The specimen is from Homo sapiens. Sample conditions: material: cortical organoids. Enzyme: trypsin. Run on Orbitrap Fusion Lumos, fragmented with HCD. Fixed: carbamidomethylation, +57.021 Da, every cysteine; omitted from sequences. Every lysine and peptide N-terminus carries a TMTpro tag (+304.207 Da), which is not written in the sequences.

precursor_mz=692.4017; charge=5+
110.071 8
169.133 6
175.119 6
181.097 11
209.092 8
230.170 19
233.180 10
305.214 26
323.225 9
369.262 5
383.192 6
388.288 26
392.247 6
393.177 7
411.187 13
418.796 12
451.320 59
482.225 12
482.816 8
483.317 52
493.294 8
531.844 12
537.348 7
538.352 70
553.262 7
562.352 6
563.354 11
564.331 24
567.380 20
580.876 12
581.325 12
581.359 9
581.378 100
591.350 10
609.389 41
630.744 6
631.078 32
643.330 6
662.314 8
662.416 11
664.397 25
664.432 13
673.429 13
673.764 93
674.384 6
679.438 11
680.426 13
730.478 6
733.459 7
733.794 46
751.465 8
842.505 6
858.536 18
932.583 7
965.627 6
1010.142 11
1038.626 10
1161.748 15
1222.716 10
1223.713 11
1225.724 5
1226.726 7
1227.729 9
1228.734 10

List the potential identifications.
KVEPVPVTKQPT[+79.9663]PPSEAAASK
ID confidence: 90%
Also possible: KVEPVPVTKQPTPPS[+79.9663]EAAASK (5%)

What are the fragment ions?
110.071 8 ?
169.133 6 ?
175.119 6 ?
181.097 11 ?
209.092 8 ?
230.170 19 ?
233.180 10 ?
305.214 26 cleaved tag
323.225 9 ?
369.262 5 b1^2+
383.192 6 ?
388.288 26 ?
392.247 6 ?
393.177 7 ?
411.187 13 PPSE internal
418.796 12 b2^2+
451.320 59 y1
482.225 12 PPSEA internal
482.816 8 ?
483.317 52 b3^2+
493.294 8 ?
531.844 12 b4^2+
537.348 7 ?
538.352 70 y2
553.262 7 PPSEAA internal
562.352 6 ?
563.354 11 ?
564.331 24 ?
567.380 20 ?
580.876 12 ?
581.325 12 y9^2+
581.359 9 ?
581.378 100 b5^2+
591.350 10 ?
609.389 41 y3
630.744 6 ?
631.078 32 b9^3+
643.330 6 ?
662.314 8 ?
662.416 11 y4-18
664.397 25 ?
664.432 13 ?
673.429 13 ?
673.764 93 b10^3+
674.384 6 ?
679.438 11 b7^2+
680.426 13 y4
730.478 6 PVTK internal
733.459 7 y5-18
733.794 46 ?
751.465 8 y5
842.505 6 ?
858.536 18 PVTKQ internal
932.583 7 ?
965.627 6 b3
1010.142 11 b10^2+
1038.626 10 ?
1161.748 15 b5
1222.716 10 ?
1223.713 11 ?
1225.724 5 ?
1226.726 7 ?
1227.729 9 ?
1228.734 10 ?

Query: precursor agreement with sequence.
We calculate m/z 692.4021, so the error is -0.5 ppm.